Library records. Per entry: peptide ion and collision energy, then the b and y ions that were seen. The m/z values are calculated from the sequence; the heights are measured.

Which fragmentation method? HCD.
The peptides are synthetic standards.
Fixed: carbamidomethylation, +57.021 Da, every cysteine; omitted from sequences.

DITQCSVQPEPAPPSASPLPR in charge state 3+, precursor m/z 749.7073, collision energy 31
461.261, 100 y9^2; 1089.605, 28 y11; 921.515, 27 y9; 175.119, 26 y1; 272.172, 25 y2;
824.462, 24 y8; 412.735, 22 y8^2; 330.166, 15 b3; 229.118, 13 b2; 932.414, 9 b8;
482.309, 6 y4; 804.356, 6 b7; 992.552, 5 y10; 727.410, 5 y7; 705.287, 4 b6;
1158.510, 3 b10; 1315.700, 2 y13; 640.378, 1 y6

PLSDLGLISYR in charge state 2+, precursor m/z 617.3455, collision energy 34
1023.547, 100 y9; 175.119, 48 y1; 708.404, 45 y6; 821.488, 40 y7; 1136.631, 24 y10;
211.144, 20 b2; 936.515, 20 y8; 413.203, 20 b4; 298.176, 8 b3; 538.298, 8 y4;
425.214, 7 y3; 651.382, 7 y5; 338.182, 4 y2

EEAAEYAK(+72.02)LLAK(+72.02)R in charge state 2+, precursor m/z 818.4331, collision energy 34
1106.657, 100 y8; 943.594, 96 y7; 872.556, 64 y6; 1235.699, 60 y9; 672.440, 59 y5;
446.272, 57 y3; 559.356, 54 y4; 259.092, 37 b2; 175.119, 36 y1; 1306.737, 30 y10;
330.130, 30 b3; 375.235, 26 y2; 1377.774, 20 y11; 401.167, 13 b4; 530.209, 6 b5;
764.310, 3 b7; 693.273, 2 b6; 1077.510, 2 b9; 436.782, 1 y6^2

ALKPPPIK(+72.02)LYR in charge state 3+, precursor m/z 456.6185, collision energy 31
451.266, 100 y3; 528.316, 99 y8^2; 651.382, 98 y4; 479.790, 64 y7^2; 507.329, 49 b5;
338.182, 46 y2; 254.168, 42 b5^2; 175.119, 34 y1; 410.276, 28 b4; 592.364, 19 y9^2;
302.694, 19 b6^2; 185.128, 17 b2; 326.195, 17 y4^2; 431.263, 16 y6^2; 764.466, 15 y5;
861.519, 8 y6; 459.295, 6 b8^2; 958.572, 5 y7; 313.223, 5 b3; 717.466, 4 b7;
226.137, 3 y3^2; 205.642, 2 b4^2; 917.582, 1 b8; 604.382, 1 b6; 648.906, 1 y10^2;
359.237, 1 b7^2; 1055.625, 1 y8; 382.737, 1 y5^2

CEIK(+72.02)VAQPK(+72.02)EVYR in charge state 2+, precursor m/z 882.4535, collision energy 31
1062.558, 100 y8; 863.462, 89 y6; 1161.626, 69 y9; 1361.742, 36 y10; 991.521, 29 y7;
175.119, 14 y1; 437.251, 14 y3; 338.182, 10 y2; 1474.826, 9 y11; 499.752, 5 b8^2;
566.293, 4 y4; 681.375, 4 y10^2; 713.866, 4 b11^2; 432.235, 3 y6^2; 766.409, 3 y5;
702.349, 1 b5; 737.917, 1 y11^2; 531.783, 1 y8^2; 773.386, 1 b6

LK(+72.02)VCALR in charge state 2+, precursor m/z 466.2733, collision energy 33
175.119, 100 y1; 314.207, 98 b2; 573.307, 56 b4; 359.240, 31 y3; 288.203, 16 y2;
413.276, 14 b3

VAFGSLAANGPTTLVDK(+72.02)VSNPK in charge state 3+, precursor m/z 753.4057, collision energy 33
147.113, 100 y1; 358.208, 92 y3; 244.166, 82 y2; 859.452, 73 y7; 171.113, 58 b2;
958.520, 54 y8; 445.241, 48 y4; 744.425, 28 y6; 544.309, 21 y5; 842.449, 16 y16^2;
1071.604, 15 y9; 375.203, 11 b4

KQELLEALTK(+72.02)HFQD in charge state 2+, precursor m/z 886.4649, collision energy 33
546.231, 100 y4; 1226.699, 52 b10; 1031.516, 41 y8; 1160.558, 37 y9; 386.203, 34 b3;
746.347, 34 y5; 1273.642, 34 y10; 847.394, 33 y6; 257.161, 27 b2; 812.451, 27 b7;
499.287, 26 b4; 755.917, 25 b12^2; 1515.769, 24 y12; 925.535, 22 b8; 741.414, 22 b6;
682.383, 20 b11^2; 960.479, 19 y7; 1026.583, 17 b9; 612.372, 16 b5; 1386.726, 11 y11;
1643.828, 11 y13; 409.172, 11 y3; 819.946, 10 b13^2

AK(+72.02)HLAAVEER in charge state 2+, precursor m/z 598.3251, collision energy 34
674.347, 100 y6; 787.431, 87 y7; 924.490, 71 y8; 462.749, 56 y8^2; 409.219, 44 b3;
603.310, 28 y5; 304.162, 24 y2; 175.119, 22 y1; 272.160, 14 b2; 562.807, 10 y9^2;
522.303, 9 b4; 532.273, 9 y4; 593.341, 8 b5; 433.204, 6 y3; 664.378, 5 b6;
763.446, 2 b7; 892.489, 1 b8; 1021.531, 1 b9

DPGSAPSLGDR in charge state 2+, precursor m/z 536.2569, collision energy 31
644.336, 100 y6; 859.427, 32 y9; 715.373, 29 y7; 213.087, 22 b2; 802.405, 20 y8;
175.119, 19 y1; 478.743, 16 y10^2; 357.140, 15 b4; 428.178, 12 b5; 270.108, 12 b3;
322.672, 12 y6^2; 347.167, 8 y3; 290.146, 7 y2; 547.283, 6 y5; 460.251, 4 y4;
725.346, 2 b8; 430.217, 1 y9^2; 358.190, 1 y7^2; 612.262, 1 b7; 525.230, 1 b6

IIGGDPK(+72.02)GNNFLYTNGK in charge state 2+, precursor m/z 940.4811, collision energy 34
712.862, 100 y12^2; 1127.548, 86 y10; 419.225, 84 y4; 1424.717, 81 y12; 582.288, 78 y5;
227.175, 48 b2; 318.177, 40 y3; 695.372, 36 y6; 204.134, 29 y2; 456.245, 21 b5;
842.441, 20 y7; 1327.664, 19 y11; 956.484, 19 y8; 1070.526, 17 y9; 1653.787, 16 y15;
147.113, 9 y1; 564.278, 7 y10^2; 284.197, 7 b3; 1185.590, 6 b11; 753.414, 6 b7;
664.336, 5 y11^2; 1539.744, 4 y13; 827.397, 4 y15^2; 1596.765, 2 y14; 883.939, 2 y16^2;
341.218, 2 b4; 553.298, 2 b6; 1038.521, 2 b10

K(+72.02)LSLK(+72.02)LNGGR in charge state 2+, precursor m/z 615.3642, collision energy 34
916.521, 100 y8; 716.405, 21 y6; 401.239, 18 b3; 1029.605, 18 y9; 516.289, 18 y5;
314.207, 16 b2; 829.489, 16 y7; 403.205, 11 y4; 175.119, 9 y1; 289.162, 5 y3;
514.324, 3 b4; 358.706, 2 y6^2; 714.440, 1 b5

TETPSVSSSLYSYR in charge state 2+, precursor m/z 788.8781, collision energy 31
231.098, 100 b2; 962.458, 85 y8; 175.119, 73 y1; 1245.611, 69 y11; 623.309, 37 y11^2;
1061.526, 23 y9; 332.145, 21 b3; 1148.558, 20 y10; 588.278, 17 y4; 673.833, 15 y12^2;
875.426, 14 y7; 738.354, 14 y13^2; 615.298, 14 b6; 701.362, 8 y5; 425.214, 4 y3;
1346.659, 3 y12

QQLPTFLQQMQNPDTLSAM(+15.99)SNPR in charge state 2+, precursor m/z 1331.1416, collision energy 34
1204.563, 100 y11; 257.124, 60 b2; 272.172, 51 y2; 370.208, 46 b3; 715.377, 39 b6;
778.351, 34 y7; 992.483, 33 y9; 1318.606, 33 y12; 386.215, 25 y3; 473.247, 24 y4;
1883.932, 20 b16; 1446.664, 19 y13; 175.119, 19 y1; 1770.848, 18 b15; 1705.763, 15 y15;
1577.705, 15 y14